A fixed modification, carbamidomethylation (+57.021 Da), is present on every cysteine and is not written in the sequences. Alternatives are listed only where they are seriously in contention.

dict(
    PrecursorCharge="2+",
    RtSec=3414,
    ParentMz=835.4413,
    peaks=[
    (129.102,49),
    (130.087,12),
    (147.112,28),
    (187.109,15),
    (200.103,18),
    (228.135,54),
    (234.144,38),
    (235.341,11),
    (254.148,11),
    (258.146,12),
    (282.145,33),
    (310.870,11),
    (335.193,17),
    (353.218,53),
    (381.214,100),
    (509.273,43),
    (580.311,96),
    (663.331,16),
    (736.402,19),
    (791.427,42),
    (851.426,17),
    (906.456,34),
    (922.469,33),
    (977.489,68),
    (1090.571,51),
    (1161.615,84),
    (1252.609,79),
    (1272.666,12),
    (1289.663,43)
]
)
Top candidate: (pyro)-QAVVQALADKGAAETSK [0.99]
Modifications: cyclisation to pyroglutamate on the N-terminus | Chemical formula: C71H120N20O26 | Share of listed intensity explained: 81% | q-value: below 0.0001 | Observed mass: 1668.868 Da
Peak identities: 129.102 y1-H2O; 130.087 y1-NH3; 147.112 y1; 200.103 int QA; 228.135 int VQ; 234.144 y2; 254.148 a3; 282.145 b3; 335.193 y3; 353.218 a4; 381.214 b4; 509.273 b5; 580.311 b6; 663.331 y7; 791.427 y8; 906.456 y9; 977.489 y10; 1090.571 y11; 1161.615 y12; 1289.663 y13

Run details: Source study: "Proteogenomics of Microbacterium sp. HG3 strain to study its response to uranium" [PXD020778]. The biological material was derived from Microbacterium sp. Sample details: strain: HG3. Proteins were subjected to digestion with trypsin. Acquired on Q Exactive HF.